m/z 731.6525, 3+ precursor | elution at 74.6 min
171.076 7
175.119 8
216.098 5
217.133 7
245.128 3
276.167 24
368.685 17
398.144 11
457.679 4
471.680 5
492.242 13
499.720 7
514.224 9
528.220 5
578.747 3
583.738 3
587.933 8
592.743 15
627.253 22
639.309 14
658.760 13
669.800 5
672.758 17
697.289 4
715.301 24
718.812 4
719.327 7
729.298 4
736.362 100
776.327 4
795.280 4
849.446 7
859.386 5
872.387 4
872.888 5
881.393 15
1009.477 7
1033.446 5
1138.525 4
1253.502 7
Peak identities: 736.362 y6, 276.167 y2, 368.685 y6++, 881.393 y14++, 639.309 y5, 492.242 y4, 175.119 y1, 849.446 y7, 1009.477 y8, 217.133 int. PF-CO, 872.888 y14-NH3++, 216.098 b3, 1138.525 y9, 795.280 b8, 776.327 y12++, 872.387 y14-H2O++, 245.128 int. PF
Rank 1: GASTDPLDFIEC(cam)IPFSETR, carrying a calcium ion in place of two protons (+37.947 Da) at an undetermined site
Conf.: very likely, 90%
Protein match: Soluble lytic murein transglycosylase SdpA (sdpA, A0A0H3C7P1); Protein positions: 630-648; Observed mass: 2191.936 Da

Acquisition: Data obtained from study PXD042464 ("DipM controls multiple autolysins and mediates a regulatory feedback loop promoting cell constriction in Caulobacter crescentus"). Source species: Caulobacter vibrioides. The sample: strain: NA1000 derivative; material: cells; extract: anti-FLAG co-immunoprecipitation after formaldehyde crosslinking. Protease: trypsin. MS instrument: Q Exactive Plus | fragmentation: HCD.